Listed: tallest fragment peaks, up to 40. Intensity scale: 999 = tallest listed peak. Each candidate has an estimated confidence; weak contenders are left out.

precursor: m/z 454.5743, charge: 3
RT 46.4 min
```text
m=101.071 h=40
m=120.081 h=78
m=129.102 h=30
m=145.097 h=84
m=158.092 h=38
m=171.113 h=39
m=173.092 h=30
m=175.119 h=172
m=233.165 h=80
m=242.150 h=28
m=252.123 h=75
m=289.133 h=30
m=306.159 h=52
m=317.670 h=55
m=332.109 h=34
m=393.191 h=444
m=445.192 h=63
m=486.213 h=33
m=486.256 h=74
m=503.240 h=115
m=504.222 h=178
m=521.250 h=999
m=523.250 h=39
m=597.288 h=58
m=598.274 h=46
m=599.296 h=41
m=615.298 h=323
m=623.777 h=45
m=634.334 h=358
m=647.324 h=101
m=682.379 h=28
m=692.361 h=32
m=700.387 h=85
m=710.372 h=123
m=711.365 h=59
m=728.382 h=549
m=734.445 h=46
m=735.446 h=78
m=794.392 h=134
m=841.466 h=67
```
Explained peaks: {"imm Q": 101.071, "y1-NH3": 158.092, "b1": 171.113, "y1": 175.119, "internal LQ": 242.150, "y4-H2O++": 252.123, "y2-NH3": 289.133, "y2": 306.159, "y5++": 317.670, "internal SDE": 332.109, "y3": 393.191, "internal LSDE": 445.192, "b4": 486.256, "y4-H2O": 503.240, "y4-NH3": 504.222, "y4": 521.250, "b5-H2O": 597.288, "b5-NH3": 598.274, "b5": 615.298, "y5": 634.334, "a6": 700.387, "b6-H2O": 710.372, "b6": 728.382, "b7": 841.466}
Peptide matches:
  (ac)-KLSDELLQSMR	probable, 85%
  none of these	unlikely, 15%
Elemental formula: C57H100N16O20S
Monoisotopic mass: 1360.7021 Da
Precursor mass error: -0.7 ppm
Share of listed intensity explained: 81%
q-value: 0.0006

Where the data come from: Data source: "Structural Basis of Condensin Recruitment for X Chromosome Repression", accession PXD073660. The biological material was derived from Caenorhabditis elegans. Protease used: trypsin. Measured on Orbitrap Ascend.